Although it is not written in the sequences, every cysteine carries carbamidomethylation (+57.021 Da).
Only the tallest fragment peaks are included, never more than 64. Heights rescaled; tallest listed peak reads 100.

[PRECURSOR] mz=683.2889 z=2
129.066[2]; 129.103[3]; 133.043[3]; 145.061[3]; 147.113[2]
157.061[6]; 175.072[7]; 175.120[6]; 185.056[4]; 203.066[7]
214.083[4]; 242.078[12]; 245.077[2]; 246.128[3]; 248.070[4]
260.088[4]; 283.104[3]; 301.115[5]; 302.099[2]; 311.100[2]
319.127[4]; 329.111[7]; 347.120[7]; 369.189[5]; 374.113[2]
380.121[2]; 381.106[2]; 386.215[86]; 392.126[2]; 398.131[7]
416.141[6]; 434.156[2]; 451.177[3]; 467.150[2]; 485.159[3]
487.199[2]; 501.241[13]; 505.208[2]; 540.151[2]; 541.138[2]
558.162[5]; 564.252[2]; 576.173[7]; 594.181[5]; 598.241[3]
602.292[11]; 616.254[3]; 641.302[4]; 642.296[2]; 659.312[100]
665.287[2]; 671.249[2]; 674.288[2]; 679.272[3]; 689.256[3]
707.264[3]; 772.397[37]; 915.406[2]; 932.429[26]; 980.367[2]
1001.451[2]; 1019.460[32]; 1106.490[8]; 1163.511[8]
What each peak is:
175.12: y1 +R
386.22: y3 +PN
501.24: y4 +D
602.29: y5 +T
659.31: y6 +G
772.40: y7 +I
932.43: y8 +C
1019.46: y9 +S
1106.49: y10 +S
1163.51: y11 +G
203.07: b2 +N[Deamidated]S
260.09: b3 +G
347.12: b4 +S
434.16: b5 +S
594.18: b6 +C
707.26: b7 +I
980.37: b10 +GTD
369.19: y3-NH3
641.30: y6-H2O
915.41: y8-NH3
1001.45: y9-H2O
185.06: b2-H2O
242.08: b3-H2O
329.11: b4-H2O
416.14: b5-H2O
576.17: b6-H2O
689.26: b7-H2O
175.07: a2
319.13: a4
679.27: a7
674.29: precursor-H2O++
145.06: int. SG
248.07: int. SC
392.13: int. GSSC
133.04: imm C(cam)
First choice: N[Deamidated]SGSSCIGTDPNR
Estimated confidence: confident
PTMs: deamidation on N1
Formula: C51H84N18O24S
Calculated monoisotopic mass: 1364.5627 Da
Matched intensity: 84%
Source protein: Carboxypeptidase B (cpb1, F1QJN9)
Residues: 239-251
Protein's organism: Danio rerio

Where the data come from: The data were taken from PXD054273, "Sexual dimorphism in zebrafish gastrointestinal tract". The sample was obtained from Danio rerio. Conditions of this sample: material: gastrointestinal tract. Proteolysis was carried out with trypsin. Spectra from Q Exactive HF, fragmentation method HCD.